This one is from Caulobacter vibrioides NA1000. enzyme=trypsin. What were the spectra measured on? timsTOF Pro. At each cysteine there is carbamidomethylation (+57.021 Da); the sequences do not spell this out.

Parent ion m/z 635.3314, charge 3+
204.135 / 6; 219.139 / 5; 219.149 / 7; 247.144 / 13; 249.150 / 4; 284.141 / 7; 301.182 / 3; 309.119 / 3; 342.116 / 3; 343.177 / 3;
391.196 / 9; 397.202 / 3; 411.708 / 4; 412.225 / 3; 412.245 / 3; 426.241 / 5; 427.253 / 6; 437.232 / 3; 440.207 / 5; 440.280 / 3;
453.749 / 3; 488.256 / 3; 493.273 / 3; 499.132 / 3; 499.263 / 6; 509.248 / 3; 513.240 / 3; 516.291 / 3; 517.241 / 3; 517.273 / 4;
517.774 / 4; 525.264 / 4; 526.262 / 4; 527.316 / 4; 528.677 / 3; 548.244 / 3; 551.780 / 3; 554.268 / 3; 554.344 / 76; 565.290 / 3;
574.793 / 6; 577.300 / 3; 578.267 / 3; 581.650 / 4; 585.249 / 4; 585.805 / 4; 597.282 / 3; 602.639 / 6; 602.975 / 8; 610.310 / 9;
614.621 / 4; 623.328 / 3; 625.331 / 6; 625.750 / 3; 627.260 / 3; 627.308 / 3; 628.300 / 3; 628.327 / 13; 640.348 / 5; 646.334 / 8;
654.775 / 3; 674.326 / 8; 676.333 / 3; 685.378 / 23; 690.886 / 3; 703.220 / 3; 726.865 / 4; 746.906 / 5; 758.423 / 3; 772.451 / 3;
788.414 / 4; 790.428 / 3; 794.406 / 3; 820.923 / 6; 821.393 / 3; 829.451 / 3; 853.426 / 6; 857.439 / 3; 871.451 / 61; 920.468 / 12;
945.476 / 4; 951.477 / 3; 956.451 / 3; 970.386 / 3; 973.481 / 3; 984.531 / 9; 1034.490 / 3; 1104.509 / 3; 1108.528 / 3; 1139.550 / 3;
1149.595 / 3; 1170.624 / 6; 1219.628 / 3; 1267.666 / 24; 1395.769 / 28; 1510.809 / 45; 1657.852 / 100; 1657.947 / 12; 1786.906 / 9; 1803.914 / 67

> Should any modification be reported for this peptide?
No, nothing to report.

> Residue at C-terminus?
Residue: lysine (K).

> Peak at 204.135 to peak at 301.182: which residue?
The spacing comes out at 97.047. That corresponds to proline (P), residue mass 97.053.

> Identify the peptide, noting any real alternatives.
VFFDKPWIDAMPRPGK
How sure: very strong

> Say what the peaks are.
  204.135 y_2
  219.149 a_2
  247.144 b_2
  284.141 internal-PW
  301.182 y_3
  391.196 internal-FDK
  509.248 b_4
  517.273 b_8^2
  517.774 b_8^2+i
  554.344 y_5
  574.793 b_9^2
  577.300 y_10-NH3^2
  585.805 y_10^2
  610.310 b_10^2
  625.331 y_11-H2O^2
  685.378 y_6
  820.923 y_14-NH3^2
  853.426 y_8-H2O
  871.451 y_8
  920.468 b_7
  984.531 y_9
  1170.624 y_10
  1219.628 b_10
  1267.666 y_11
  1395.769 y_12
  1510.809 y_13
  1657.852 y_14
  1786.906 y_15-H2O

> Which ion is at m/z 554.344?
The m/z 554.344 peak is y_5, meaning the last 5 residues (PRPGK), charge 1+.

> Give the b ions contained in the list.
b2, b4, b7, b8, b9 and b10.

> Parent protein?
Oligoendopeptidase F (CCNA_03422, A0A0H3CEW3), residues 342 to 357.